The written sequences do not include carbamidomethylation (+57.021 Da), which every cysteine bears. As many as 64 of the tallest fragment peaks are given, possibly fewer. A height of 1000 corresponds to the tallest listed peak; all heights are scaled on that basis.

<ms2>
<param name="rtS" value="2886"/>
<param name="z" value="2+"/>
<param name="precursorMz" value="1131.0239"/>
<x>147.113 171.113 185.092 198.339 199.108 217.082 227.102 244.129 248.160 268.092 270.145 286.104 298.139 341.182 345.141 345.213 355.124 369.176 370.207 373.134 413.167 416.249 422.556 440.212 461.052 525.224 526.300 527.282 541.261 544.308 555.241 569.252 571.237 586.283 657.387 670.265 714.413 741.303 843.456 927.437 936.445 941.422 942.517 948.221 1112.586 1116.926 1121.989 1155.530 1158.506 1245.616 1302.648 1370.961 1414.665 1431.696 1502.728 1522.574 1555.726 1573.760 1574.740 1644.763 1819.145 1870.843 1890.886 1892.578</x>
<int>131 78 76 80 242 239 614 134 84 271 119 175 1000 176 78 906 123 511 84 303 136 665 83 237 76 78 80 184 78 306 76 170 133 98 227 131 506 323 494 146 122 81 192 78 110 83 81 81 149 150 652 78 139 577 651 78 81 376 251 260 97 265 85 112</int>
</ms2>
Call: N(+0.98)TSSPEAAAEGDSTVEGLQAPTK
Conf.: almost certain, 99%
Competing matches: none
Modified residues: deamidation on N1 | Calculated monoisotopic mass: 2260.0343 Da | Mass error: -0.5 ppm | Protein: WD repeat- and FYVE domain-containing protein 4 (WDFY4, Q6ZS81) | Precursor neutral mass: 2260.033 Da | Stretches of unproven order: N1-T2, S3-A7, D12-T14
Assignments:
147.113: y1 +K
248.160: y2 +T
345.213: y3 +P
416.249: y4 +A
544.308: y5 +Q
657.387: y6 +L
714.413: y7 +G
843.456: y8 +E
942.517: y9 +V
1245.616: y12 +DST
1302.648: y13 +G
1431.696: y14 +E
1502.728: y15 +A
1573.760: y16 +A
217.082: b2 +N(+0.98)T
526.300: y5-H2O
527.282: y5-NH3
1112.586: y11-H2O
1414.665: y14-NH3
927.437: y19-NH3²⁺
286.104: b3-H2O
373.134: b4-H2O
670.265: b7-H2O
741.303: b8-H2O
171.113: GL internal
185.092: SP internal
199.108: PT internal
227.102: PE internal
270.145: APT internal
298.139: PEA internal
369.176: PEAA internal
370.207: GLQA internal
440.212: PEAAA internal
569.252: PEAAAE internal

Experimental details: The sample analysed here came from Homo sapiens. Recorded for this sample: clinical group: histologically normal; time: adult; material: B cells; extract: basic reversed-phase peptide fractionation; method: basic reversed-phase fractionation, LTQ Orbitrap Elite; fraction: 14. The peptides result from digestion with trypsin. Ions fragmented via HCD.